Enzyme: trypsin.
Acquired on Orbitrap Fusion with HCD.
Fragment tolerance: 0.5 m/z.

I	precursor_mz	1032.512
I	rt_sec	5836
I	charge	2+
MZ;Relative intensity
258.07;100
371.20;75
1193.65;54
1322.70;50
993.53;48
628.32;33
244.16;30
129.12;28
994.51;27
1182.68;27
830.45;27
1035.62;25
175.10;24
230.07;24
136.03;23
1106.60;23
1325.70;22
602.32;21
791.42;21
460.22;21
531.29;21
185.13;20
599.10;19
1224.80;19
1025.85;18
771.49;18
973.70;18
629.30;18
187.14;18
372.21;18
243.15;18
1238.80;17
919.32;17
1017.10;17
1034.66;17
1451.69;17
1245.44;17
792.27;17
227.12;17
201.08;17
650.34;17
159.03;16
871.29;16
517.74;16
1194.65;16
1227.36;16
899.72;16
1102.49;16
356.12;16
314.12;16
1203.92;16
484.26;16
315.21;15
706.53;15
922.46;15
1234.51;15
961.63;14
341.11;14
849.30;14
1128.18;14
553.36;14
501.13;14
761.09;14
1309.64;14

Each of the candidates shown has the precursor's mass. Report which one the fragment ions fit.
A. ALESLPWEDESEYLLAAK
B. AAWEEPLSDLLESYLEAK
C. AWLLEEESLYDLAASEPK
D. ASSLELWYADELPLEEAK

Option C: AWLLEEESLYDLAASEPK. Counting the matched b and y ions gives 2 for A, 2 for B, 16 for C and 1 for D.

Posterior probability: 0.99
Explained peaks:
129.12: y1-H2O
136.03: Y immonium
159.03: W immonium
227.12: y2-NH3
230.07: a2
244.16: y2
258.07: b2
371.20: b3
372.21: b3 13C
460.22: y4
484.26: b4
531.29: y5
602.32: y6
830.45: y8
871.29: b7
993.53: y9
994.51: y9 13C
1106.60: y10
1193.65: y11
1194.65: y11 13C
1234.51: b10
1322.70: y12
1451.69: y13